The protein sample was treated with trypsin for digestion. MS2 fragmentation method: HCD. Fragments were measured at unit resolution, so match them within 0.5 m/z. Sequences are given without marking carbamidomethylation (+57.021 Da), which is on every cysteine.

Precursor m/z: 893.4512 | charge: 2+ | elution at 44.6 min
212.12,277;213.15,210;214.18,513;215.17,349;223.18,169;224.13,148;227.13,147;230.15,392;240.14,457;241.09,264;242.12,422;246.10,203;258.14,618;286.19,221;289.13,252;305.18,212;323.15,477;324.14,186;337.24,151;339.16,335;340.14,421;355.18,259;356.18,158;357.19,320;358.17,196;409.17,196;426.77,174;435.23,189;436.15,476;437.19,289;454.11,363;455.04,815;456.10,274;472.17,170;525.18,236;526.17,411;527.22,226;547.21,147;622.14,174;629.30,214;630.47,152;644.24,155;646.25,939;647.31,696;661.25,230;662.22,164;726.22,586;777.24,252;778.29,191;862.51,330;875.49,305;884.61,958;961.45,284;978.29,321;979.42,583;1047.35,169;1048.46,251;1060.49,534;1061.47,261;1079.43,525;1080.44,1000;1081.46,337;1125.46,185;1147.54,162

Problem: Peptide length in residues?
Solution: It has 15 residues.

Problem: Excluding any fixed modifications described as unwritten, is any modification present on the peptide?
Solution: No, there is none to report.

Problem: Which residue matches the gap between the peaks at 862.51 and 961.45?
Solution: That is a gap of 98.94, so it matches valine (V) (residue mass 99.07).

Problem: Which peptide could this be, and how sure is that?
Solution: GRYSFDVVSNPEFLR
P(correct): 0.99

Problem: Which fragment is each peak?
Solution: 214.18 = b2; 435.23 = y3; 547.21 = y4-NH3; 644.24 = y5-NH3; 661.25 = y5; 726.22 = b6; 862.51 = y7; 884.61 = parent-H2O²⁺; 961.45 = y8; 1060.49 = y9; 1061.47 = y9 13C; 1125.46 = b10

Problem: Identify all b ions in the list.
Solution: b2, b6 and b10.

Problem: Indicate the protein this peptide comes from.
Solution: UDP-glucose 6-dehydrogenase TuaD (tuaD, O32271), residues 141 to 155.